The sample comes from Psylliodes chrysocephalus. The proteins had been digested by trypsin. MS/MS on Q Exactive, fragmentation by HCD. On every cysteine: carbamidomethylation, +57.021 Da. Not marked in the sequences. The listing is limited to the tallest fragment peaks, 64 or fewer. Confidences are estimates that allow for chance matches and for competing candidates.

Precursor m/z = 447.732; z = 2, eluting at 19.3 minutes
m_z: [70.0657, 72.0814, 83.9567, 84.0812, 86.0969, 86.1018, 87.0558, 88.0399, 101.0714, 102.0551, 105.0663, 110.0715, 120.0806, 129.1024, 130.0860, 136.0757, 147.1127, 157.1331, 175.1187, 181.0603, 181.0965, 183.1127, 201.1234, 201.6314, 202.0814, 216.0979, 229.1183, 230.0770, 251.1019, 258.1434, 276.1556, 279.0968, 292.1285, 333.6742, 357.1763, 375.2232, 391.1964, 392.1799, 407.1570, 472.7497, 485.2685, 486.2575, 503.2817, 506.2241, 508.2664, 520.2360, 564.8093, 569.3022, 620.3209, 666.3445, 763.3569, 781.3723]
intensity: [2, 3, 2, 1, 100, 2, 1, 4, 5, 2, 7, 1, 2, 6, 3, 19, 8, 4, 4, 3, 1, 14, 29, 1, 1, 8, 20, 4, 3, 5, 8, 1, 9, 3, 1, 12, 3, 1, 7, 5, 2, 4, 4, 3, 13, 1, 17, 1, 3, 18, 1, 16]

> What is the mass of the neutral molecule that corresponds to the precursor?
Neutral mass = 2 × (m/z − 1.00728) = 893.449 Da.

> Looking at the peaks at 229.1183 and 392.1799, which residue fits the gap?
Here the gap is 163.0616, a match for tyrosine (Y) with its residue mass of 163.0633.

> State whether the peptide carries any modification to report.
No, none.

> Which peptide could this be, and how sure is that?
LDYQVEK
Probability correct: 0.99

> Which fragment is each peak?
ion	m/z
y1	147.1127
y2	276.1556
y3	375.2232
y4	503.2817
y5	666.3445
y5 2+	333.6742
y6	781.3723
b2	229.1183
b3	392.1799
b4	520.2360
y1-H2O	129.1024
y1-NH3	130.0860
y2-H2O	258.1434
y4-H2O	485.2685
y4-NH3	486.2575
y6-H2O	763.3569
a2	201.1234
internal DY-CO	251.1019
internal DY	279.0968
internal YQ	292.1285
internal QVE	357.1763
internal YQV	391.1964
internal DYQ	407.1570
internal DYQV	506.2241
imm(V)	72.0814
imm(K-NH3)	84.0812
imm(L/I)	86.0969
imm(D)	88.0399
imm(Q)	101.0714
imm(E)	102.0551
imm(Y)	136.0757

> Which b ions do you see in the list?
b2, b3 and b4.

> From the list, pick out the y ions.
y1, y2, y3, y4, y5 and y6.

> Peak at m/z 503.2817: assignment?
Ion: y4. m/z: 503.2817. Corresponds to the last 4 residues (QVEK), charge 1+.